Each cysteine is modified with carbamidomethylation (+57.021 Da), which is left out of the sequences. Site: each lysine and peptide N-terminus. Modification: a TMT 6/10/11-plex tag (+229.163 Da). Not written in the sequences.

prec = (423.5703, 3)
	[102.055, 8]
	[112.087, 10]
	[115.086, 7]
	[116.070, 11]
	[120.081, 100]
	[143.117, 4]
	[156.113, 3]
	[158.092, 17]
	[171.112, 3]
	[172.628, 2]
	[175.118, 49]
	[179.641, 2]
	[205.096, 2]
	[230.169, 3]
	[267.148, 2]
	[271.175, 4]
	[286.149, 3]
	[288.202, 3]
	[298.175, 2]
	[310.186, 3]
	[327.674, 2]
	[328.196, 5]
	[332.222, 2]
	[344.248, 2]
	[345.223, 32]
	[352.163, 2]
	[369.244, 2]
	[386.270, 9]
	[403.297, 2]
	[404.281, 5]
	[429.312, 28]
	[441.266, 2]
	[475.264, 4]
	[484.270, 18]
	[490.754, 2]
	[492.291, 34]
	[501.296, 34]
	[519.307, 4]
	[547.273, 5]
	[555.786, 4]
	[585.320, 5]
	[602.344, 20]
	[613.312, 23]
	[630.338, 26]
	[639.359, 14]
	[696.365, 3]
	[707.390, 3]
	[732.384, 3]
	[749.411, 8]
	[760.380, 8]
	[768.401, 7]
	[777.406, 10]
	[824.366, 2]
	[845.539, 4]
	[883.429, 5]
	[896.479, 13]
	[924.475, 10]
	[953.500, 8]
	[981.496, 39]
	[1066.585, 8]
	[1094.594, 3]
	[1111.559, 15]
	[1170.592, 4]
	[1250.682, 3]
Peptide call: RDEFFGLR [99%]
Molecular formula: C55[13C]4H90N15[15N]O15; Monoisotopic mass: 1267.6876 Da; Error: +1.1 ppm; Explained intensity: 78%; Backbone bonds with an ion: 7 of 7; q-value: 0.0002; Organism: Nematostella vectensis; Observed mass: 1267.689 Da
Identified fragments: imm. E = 102.055 | imm. R-NH3 = 112.087 | imm. F = 120.081 | int. GL-CO = 143.117 | y(1)-NH3 = 158.092 | int. GL = 171.112 | y(1) = 175.118 | int. FG = 205.096 | whole tag = 230.169 | y(2)-NH3 = 271.175 | y(2) = 288.202 | y(3)-NH3 = 328.196 | y(3) = 345.223 | int. FFG = 352.163 | b(1) = 386.270 | y(4)-NH3 = 475.264 | b(2)-NH3 = 484.270 | y(4) = 492.291 | b(2) = 501.296 | a(3) = 602.344 | b(3)-NH3 = 613.312 | b(3) = 630.338 | y(5) = 639.359 | a(4) = 749.411 | b(4)-NH3 = 760.380 | y(6) = 768.401 | b(4) = 777.406 | y(7) = 883.429 | a(5) = 896.479 | b(5) = 924.475 | a(6) = 953.500 | b(6) = 981.496

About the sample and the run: The sample originates from Nematostella vectensis. Conditions of this sample: material: decellularized mesoglea (extracellular matrix). Digestion protease: trypsin. The mass spectrometer used for acquisition was Q Exactive.